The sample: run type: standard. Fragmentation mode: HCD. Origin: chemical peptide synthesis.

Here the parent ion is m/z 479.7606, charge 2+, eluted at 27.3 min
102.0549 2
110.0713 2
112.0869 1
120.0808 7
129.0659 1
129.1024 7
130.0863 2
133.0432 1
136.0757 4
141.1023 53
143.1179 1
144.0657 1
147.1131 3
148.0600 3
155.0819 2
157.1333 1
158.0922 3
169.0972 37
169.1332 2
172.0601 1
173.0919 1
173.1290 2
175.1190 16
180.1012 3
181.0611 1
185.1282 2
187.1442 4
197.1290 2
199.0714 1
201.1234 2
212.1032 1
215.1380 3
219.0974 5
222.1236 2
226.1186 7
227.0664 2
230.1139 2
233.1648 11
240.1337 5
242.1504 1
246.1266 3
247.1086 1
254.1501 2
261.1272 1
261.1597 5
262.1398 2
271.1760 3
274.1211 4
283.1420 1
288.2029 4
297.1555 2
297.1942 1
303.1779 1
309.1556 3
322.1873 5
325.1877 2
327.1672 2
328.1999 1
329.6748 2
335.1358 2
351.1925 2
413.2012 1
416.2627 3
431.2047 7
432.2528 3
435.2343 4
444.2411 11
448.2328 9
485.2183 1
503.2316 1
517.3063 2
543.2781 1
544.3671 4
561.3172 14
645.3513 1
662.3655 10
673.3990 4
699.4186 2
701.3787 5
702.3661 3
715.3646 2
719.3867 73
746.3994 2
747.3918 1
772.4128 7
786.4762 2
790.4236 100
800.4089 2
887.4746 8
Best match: APAGTLC(+57.02)LR
Est. probability: 0.99
Modified residues: carbamidomethylation on C7
Chemical formula: C40H71N13O12S
Error: +0.1 ppm
Measured neutral mass: 957.507 Da
Order not shown by the fragments: none
Labelled peaks: 790.4236 y7, 719.3867 y6, 141.1023 a2, 169.0972 b2, 175.1190 y1, 561.3172 y4, 444.2411 y8^2, 662.3655 y5, 448.2328 y3, 887.4746 y8, 431.2047 y3-NH3, 226.1186 int. PAG, 772.4128 y7-H2O, 701.3787 y6-H2O, 240.1337 b3, 288.2029 y2, 435.2343 y8-H2O^2, 187.1442 int. TL-CO, 274.1211 int. LC(+57.02), 702.3661 y6-NH3, 158.0922 y1-NH3, 271.1760 y2-NH3, 215.1380 int. TL, 246.1266 int. LC(+57.02)-CO, 197.1290 int. TL-H2O, 230.1139 int. AGT, 297.1555 b4, 222.1236 b3-H2O, 351.1925 y6-H2O^2, 327.1672 int. PAGT, 112.0869 immonium R-NH3, 212.1032 int. AGT-H2O, 129.0659 int. AG, 133.0432 immonium C(cam)